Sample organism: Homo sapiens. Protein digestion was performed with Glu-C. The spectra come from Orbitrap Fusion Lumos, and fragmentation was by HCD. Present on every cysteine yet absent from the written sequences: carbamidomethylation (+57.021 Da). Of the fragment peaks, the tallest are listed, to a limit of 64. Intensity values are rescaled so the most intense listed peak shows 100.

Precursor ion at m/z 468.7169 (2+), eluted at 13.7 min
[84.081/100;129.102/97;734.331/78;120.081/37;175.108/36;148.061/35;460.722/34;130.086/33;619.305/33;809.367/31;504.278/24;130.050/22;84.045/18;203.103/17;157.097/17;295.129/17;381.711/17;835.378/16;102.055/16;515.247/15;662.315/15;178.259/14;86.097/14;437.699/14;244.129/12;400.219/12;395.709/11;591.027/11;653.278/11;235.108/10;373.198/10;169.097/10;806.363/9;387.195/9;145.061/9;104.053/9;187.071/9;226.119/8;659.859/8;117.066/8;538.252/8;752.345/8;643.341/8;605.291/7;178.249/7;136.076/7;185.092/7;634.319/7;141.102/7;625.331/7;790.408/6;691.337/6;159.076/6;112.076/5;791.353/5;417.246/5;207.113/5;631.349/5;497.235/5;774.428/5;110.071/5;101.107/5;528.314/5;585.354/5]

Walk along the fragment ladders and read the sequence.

The uncharged mass of the precursor at m/z 468.7169 (2+) is 935.419 Da.

Here is the y series, read from the C-terminus and starting from water plus a proton (19.018):
y1 148.061: +129.043 = E
y3 417.246: +269.185 = a gap that fits L/I + R (order open)
y4 504.278: +87.032 = S
y5 619.305: +115.027 = D
y6 734.331: +115.026 = D
y7 835.378: +101.047 = T
From the final y ion to the full peptide (MH+): 101.05 = T

Sequence with mass gaps: TTDDS[269.185]E.

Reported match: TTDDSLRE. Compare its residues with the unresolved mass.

269.185: LR, 269.185 by calculation
Peptide mass: 935.420 Da (calculated).

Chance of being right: 99%
Peak identities: y1 at 148.06, y3 at 417.25, y4 at 504.28, y5 at 619.31, y6 at 734.33, y7 at 835.38, b2 at 203.10, y1-H2O at 130.05, y3-NH3 at 400.22, y4-NH3²⁺ at 244.13, b2-H2O at 185.09, a2 at 175.11, E-H2O immonium at 84.05, L/I immonium at 86.10, E immonium at 102.06